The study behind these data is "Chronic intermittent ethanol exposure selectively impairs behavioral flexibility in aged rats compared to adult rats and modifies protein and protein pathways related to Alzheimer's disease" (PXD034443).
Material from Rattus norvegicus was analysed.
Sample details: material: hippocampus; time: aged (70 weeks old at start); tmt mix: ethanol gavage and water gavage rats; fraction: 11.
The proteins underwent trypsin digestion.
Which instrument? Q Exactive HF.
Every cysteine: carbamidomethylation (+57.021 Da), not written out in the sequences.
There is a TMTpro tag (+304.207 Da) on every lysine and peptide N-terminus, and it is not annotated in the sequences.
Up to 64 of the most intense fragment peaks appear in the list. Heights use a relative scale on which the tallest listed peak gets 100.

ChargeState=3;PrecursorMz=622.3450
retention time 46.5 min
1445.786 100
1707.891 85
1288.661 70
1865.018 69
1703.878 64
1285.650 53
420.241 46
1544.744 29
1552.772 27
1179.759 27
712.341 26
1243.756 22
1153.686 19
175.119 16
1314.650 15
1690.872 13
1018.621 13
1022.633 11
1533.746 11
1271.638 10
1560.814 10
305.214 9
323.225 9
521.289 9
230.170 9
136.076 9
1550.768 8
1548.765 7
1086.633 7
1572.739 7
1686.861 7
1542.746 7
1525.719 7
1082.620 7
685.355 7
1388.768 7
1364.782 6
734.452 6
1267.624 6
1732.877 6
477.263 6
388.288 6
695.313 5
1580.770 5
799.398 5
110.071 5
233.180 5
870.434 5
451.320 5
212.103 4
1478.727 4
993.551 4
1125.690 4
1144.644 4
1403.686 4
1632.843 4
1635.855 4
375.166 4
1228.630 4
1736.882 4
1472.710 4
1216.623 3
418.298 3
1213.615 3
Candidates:
- N[+0.9840]GPFKPNYYR | confident
Mods: deamidation on N1; Chemical formula: C75[13C]14H131N17[15N]4O22; Calculated monoisotopic mass: 1864.0129 Da; Intensity explained: 34%; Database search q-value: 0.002; Measured neutral mass: 1864.013 Da
Fragment assignments: [(136.076, "imm. Y"), (175.119, "y1"), (305.214, "whole tag"), (375.166, "internal PNY"), (420.241, "b1"), (477.263, "b2"), (695.313, "y5-NH3"), (712.341, "y5"), (734.452, "internal GPFK"), (1125.690, "a5"), (1144.644, "y6"), (1153.686, "b5"), (1364.782, "b7"), (1388.768, "y8"), (1445.786, "y9"), (1865.018, "p")]